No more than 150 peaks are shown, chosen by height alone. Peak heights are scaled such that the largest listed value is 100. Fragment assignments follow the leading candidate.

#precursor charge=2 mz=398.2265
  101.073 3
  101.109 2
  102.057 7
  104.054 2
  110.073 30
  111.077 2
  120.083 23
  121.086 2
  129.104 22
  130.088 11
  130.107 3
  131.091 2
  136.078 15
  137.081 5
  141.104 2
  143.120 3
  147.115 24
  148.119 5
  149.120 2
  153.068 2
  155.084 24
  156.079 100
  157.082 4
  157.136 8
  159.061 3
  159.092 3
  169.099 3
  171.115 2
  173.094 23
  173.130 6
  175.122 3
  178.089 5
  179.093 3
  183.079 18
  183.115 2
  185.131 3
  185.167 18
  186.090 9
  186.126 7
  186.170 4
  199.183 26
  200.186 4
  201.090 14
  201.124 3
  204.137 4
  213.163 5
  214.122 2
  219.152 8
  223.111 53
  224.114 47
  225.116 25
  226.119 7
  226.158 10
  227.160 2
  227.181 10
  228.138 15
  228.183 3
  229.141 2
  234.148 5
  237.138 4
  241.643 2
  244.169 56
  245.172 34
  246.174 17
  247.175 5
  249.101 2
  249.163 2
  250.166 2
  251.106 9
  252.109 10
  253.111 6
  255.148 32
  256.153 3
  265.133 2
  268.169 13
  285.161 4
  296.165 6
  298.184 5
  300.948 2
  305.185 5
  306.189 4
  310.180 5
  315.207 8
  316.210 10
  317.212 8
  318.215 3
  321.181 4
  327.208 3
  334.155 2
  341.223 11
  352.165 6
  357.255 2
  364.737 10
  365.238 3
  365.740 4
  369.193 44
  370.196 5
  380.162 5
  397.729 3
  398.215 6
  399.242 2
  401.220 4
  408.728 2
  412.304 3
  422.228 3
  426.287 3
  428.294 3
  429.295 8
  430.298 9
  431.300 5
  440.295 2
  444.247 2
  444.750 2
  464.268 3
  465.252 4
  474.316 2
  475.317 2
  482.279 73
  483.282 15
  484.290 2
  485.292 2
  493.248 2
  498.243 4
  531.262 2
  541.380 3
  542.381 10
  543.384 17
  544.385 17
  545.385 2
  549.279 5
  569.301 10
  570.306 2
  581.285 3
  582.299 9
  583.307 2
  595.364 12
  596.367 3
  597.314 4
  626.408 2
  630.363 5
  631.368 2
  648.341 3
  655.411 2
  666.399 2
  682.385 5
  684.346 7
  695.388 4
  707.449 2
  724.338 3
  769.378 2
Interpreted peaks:
156.079 y1
255.148 y2
369.193 y3
482.279 y4
241.643 y4(2+)
595.364 y5
298.184 y5(2+)
666.399 y6
201.090 b2
237.138 y2-H2O
352.165 y3-NH3
464.268 y4-H2O
465.252 y4-NH3
183.079 b2-H2O
296.165 b3-H2O
102.057 a1
173.094 a2
327.208 internal LNV
341.223 internal ILN
440.295 internal ILNV
110.073 imm(H)
111.077 imm(H) M+1
157.082 y1 M+1
256.153 y2 M+1
370.196 y3 M+1
483.282 y4 M+1
484.290 y4 M+2
596.367 y5 M+1
Top hit: EAILNVH, 0.99
Calculated monoisotopic mass: 794.4287 Da
Precursor error: +12.3 ppm
Matched intensity: 33%
Bonds covered: 6 of 6
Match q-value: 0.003

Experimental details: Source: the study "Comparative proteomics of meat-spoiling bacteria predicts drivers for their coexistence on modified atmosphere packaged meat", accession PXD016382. Peptides were produced with trypsin as the protease. Note that the data were acquired on Q Exactive HF-X with HCD fragmentation.